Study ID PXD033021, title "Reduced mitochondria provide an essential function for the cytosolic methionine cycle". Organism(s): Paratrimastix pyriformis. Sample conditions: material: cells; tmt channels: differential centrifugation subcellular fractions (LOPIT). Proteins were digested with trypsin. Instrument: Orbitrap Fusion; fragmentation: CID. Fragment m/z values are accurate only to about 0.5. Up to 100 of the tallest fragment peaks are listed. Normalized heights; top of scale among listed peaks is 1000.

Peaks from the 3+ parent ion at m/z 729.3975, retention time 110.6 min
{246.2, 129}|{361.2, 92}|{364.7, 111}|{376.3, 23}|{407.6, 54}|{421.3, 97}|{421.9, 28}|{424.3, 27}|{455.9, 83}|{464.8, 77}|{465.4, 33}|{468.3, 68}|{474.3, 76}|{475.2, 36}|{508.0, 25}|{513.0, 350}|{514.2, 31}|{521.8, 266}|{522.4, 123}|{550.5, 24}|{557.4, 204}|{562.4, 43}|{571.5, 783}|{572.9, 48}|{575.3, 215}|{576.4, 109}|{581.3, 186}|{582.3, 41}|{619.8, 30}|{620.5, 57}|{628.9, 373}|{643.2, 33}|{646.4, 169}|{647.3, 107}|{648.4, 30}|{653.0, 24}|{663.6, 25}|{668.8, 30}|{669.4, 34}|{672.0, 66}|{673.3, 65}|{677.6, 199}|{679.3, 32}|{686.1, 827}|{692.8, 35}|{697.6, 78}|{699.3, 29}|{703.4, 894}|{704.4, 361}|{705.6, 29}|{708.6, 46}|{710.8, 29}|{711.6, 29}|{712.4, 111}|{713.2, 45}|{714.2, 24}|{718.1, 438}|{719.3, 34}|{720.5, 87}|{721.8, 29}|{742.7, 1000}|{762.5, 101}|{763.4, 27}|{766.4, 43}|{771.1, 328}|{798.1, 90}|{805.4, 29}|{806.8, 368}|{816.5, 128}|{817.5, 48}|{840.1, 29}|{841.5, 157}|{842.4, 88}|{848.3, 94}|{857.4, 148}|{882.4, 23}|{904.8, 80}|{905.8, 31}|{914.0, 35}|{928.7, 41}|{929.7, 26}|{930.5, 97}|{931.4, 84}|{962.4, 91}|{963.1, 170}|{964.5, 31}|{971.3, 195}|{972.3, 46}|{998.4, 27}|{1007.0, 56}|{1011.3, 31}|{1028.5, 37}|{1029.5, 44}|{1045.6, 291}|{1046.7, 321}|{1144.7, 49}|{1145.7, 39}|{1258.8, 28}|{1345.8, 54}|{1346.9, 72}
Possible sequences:
  (tmt)-THIFISNVDNLGATLDAR, confident, 99%
Modifications: a TMT 6/10/11-plex tag on the N-terminus | Chemical formula: C93[13C]4H157N26[15N]O30 | Monoisotopic mass: 2185.1694 Da | Intensity explained: 66% | Bond coverage: 15 of 17 | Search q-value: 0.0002 | Source protein: UTP--glucose-1-phosphate uridylyltransferase (PAPYR_4416, A0ABQ8UMH6) | Observed mass: 2185.171 Da | Order taken from the database: T1-H2, A17-R18
Assignments: 742.7 -> b11(2+); 703.4 -> y7; 686.1 -> b10(2+); 571.5 -> b8(2+); 628.9 -> b9(2+); 806.8 -> b13(2+); 704.4 -> y7 M+1; 771.1 -> b12(2+); 1045.6 -> y10; 521.8 -> b7(2+); 575.3 -> y5; 557.4 -> y5-18; 971.3 -> b16(2+); 581.3 -> b3; 646.4 -> y6; 841.5 -> b5; 857.4 -> b14(2+); 246.2 -> y2; 816.5 -> y8; 364.7 -> b4(2+); 576.4 -> y5 M+1; 421.3 -> b5(2+); 930.5 -> y9; 361.2 -> y3; 842.4 -> b5 M+1; 464.8 -> b6(2+); 474.3 -> y4; 468.3 -> b2; 673.3 -> y13(2+); 1345.8 -> y13; 1144.7 -> y11; 572.9 -> y11(2+); 817.5 -> y8 M+1; 582.3 -> b3 M+1; 1145.7 -> y11 M+1; 1028.5 -> y10-17; 1258.8 -> y12